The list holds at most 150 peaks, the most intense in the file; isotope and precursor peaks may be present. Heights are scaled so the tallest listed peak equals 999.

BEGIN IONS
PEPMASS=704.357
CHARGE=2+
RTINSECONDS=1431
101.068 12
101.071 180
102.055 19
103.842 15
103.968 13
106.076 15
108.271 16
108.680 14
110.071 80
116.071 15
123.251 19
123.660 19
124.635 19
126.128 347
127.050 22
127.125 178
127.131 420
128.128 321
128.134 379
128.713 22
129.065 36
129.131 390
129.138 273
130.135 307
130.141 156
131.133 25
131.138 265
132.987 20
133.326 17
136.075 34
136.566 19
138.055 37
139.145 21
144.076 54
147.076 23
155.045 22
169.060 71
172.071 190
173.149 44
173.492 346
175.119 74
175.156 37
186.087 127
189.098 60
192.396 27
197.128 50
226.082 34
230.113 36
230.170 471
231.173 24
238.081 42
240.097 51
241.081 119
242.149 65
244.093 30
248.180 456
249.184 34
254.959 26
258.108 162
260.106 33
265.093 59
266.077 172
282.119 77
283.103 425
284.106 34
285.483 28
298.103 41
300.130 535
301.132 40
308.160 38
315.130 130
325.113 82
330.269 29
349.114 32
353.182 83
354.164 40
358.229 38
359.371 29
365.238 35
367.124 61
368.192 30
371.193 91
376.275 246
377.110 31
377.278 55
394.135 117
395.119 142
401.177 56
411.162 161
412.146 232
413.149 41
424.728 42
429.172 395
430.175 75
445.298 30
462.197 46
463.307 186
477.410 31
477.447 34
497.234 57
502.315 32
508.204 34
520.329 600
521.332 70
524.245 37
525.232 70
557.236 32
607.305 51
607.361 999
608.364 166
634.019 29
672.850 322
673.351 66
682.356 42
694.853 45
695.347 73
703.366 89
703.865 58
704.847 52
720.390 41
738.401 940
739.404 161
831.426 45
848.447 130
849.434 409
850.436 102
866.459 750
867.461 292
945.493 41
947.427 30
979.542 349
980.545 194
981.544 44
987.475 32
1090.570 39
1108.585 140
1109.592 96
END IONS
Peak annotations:
ion	m/z
y1 +K(tmt)	376.275
y2 +S	463.307
y3 +G	520.329
y4 +S	607.361
y5 +M	738.401
y6 +Q	866.459
y7 +I	979.542
y8 +E	1108.585
b2 +NG	172.071
b3 +Q	300.130
b4 +E	429.172
y2-H2O	445.298
y3-H2O	502.315
y5-H2O	720.390
y6-H2O	848.447
y6-NH3	849.434
y6-H2O²⁺	424.728
y8-H2O	1090.570
b2-NH3	155.045
b3-H2O	282.119
b3-NH3	283.103
b4-H2O	411.162
b4-NH3	412.146
b5-H2O	524.245
b5-NH3	525.232
a2	144.076
a4	401.177
precursor-H2O²⁺	695.347
internal GQ	186.087
internal QE-CO	230.113
internal QE-H2O	240.097
internal IQ	242.149
internal QE	258.108
internal QM	260.106
internal GQE	315.130
internal QEI-H2O	353.182
internal QEI	371.193
immonium Q	101.071
immonium E	102.055
tag ion	230.170
reporter	126.128
reporter	127.125
reporter	127.131
reporter	128.128
reporter	128.134
reporter	129.131
reporter	129.138
reporter	130.135
reporter	130.141
reporter	131.133
reporter	131.138
tag ion M+1	231.173
b3-NH3 M+1	284.106
b3 M+1	301.132
y1 M+1	377.278
b4-NH3 M+1	413.149
b4 M+1	430.175
y3 M+1	521.332
y4 M+1	608.364
y5 M+1	739.404
y6-NH3 M+1	850.436
y6 M+1	867.461
y7 M+1	980.545
y7 M+2	981.544
y8 M+1	1109.592
Possible sequences: {"NGQEIQMSGSK(tmt)": "99%"}
Modified residues: a TMT 6/10/11-plex tag on K11
Elemental formula: C54[13C]4H99N16[15N]O21S
Calculated monoisotopic mass: 1406.7027 Da
Matched intensity: 76%
Bond coverage: 9 of 10
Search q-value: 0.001
Order not shown by the fragments: N1-G2

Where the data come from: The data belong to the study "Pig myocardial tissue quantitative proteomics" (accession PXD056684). The sample was taken from Sus scrofa domesticus. Myocardial proteins were digested with trypsin on 30K filters and labelled with TMT10plex. Peptides were separated on a 50 cm C18 nano-column with a 300 min gradient and analysed on an Orbitrap Fusion by DDA with HCD fragmentation. The sample: strain: Large White; material: myocardial tissue. Proteolytic enzyme: trypsin. The instrument in this experiment was Orbitrap Fusion; ions were fragmented by HCD.